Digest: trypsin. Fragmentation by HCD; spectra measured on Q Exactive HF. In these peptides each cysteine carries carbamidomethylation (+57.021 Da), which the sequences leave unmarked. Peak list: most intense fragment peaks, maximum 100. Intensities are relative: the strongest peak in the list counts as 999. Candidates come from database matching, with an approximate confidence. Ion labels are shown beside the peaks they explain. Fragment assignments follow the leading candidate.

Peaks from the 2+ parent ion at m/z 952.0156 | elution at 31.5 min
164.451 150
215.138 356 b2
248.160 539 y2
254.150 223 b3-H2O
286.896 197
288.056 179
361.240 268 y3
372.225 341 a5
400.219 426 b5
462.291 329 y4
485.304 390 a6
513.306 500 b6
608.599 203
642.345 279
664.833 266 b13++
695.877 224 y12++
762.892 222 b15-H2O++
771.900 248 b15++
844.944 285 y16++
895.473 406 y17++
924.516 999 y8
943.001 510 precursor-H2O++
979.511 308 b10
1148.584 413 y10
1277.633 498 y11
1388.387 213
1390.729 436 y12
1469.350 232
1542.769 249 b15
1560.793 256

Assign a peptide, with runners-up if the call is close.
ITGAGLIESHPHDITITK
P(correct): 0.99

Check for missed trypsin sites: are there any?
Missed cleavages: none.

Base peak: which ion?
m/z 924.516 is y8: the last 8 residues (PHDITITK), charge 1+.